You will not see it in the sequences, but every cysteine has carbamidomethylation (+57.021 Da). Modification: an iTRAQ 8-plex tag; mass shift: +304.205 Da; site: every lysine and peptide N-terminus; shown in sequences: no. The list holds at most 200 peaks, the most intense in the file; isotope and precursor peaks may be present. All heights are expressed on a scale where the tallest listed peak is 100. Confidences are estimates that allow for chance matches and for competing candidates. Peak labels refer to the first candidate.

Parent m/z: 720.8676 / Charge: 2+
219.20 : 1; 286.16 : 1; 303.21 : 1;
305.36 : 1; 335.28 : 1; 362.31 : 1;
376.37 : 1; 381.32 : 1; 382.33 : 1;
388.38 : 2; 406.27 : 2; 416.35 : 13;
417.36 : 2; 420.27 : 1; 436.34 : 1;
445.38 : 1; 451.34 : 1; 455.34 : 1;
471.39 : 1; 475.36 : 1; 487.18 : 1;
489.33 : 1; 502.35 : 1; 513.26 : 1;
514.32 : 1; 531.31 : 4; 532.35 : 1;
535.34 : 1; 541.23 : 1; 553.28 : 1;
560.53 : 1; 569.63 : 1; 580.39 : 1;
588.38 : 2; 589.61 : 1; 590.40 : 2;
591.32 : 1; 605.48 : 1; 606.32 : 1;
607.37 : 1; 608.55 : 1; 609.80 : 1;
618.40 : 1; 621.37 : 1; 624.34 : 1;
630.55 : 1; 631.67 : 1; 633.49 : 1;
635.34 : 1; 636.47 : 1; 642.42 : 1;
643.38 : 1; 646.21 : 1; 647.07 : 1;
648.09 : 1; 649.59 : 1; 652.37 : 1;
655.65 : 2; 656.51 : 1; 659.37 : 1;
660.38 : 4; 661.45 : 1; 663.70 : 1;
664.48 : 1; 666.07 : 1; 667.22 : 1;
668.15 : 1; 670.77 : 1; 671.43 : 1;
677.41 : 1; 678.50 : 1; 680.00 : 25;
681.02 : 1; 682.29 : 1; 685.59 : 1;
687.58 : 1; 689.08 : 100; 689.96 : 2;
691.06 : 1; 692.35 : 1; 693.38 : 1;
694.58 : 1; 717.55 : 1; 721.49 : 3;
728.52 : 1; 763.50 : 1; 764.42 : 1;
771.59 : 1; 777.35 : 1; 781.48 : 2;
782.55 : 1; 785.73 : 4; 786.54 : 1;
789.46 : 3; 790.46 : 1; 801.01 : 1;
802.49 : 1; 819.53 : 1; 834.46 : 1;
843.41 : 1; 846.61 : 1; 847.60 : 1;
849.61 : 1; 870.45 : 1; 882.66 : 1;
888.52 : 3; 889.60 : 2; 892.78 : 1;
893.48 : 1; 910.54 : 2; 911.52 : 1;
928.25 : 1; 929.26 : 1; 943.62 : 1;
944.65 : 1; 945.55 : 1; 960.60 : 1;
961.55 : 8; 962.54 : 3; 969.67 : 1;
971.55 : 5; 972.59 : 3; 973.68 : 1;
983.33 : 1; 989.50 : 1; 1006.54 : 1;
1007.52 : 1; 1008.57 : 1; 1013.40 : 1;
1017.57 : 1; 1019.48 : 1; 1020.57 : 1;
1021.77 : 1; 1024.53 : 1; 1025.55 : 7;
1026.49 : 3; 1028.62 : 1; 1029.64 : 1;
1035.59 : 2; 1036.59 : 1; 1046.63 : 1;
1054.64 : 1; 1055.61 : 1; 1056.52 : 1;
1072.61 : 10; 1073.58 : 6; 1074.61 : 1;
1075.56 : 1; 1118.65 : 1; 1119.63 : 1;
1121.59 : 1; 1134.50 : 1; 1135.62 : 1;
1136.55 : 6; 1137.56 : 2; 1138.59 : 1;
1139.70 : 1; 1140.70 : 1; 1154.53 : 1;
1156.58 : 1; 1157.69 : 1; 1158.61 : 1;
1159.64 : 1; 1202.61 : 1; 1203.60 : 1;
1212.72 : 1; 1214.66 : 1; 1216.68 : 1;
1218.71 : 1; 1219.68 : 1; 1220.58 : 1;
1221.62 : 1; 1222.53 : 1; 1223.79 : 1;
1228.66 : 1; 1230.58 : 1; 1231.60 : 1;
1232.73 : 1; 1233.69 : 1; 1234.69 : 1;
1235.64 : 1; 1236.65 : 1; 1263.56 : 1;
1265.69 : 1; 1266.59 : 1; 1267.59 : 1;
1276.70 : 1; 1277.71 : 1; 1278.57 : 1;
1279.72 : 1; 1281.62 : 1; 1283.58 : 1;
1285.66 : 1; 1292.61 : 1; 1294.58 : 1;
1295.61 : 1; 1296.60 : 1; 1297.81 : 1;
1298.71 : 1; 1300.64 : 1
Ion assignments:
- 406.27: b1
- 416.35: y3
- 417.36: y3 iso1
- 531.31: y4
- 532.35: y4 iso1
- 660.38: y5
- 661.45: y5 iso1
- 789.46: y6
- 790.46: y6 iso1
- 888.52: y7
- 889.60: y7 iso1
- 1025.55: b6
- 1026.49: b6 iso1
Potential peptides: {"TM(+15.99)VEEDLQR": "90%"}
Mods: oxidation on M2 | Explained intensity: 14% | Cleavages seen: 6 of 8 | Protein: Golgin A3 (Golga3, D3ZLD5) | Residues whose order the peaks leave open: L7-R9

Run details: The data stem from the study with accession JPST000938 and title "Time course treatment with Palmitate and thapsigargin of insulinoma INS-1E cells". Species: Rattus rattus. Sample details: material: INS-1E insulinoma cells; strain: INS-1E. Cleavage enzyme: trypsin. Note that the data were acquired on LTQ Orbitrap Velos with CID fragmentation. Low-resolution MS/MS; allow 0.5 m/z on fragment masses.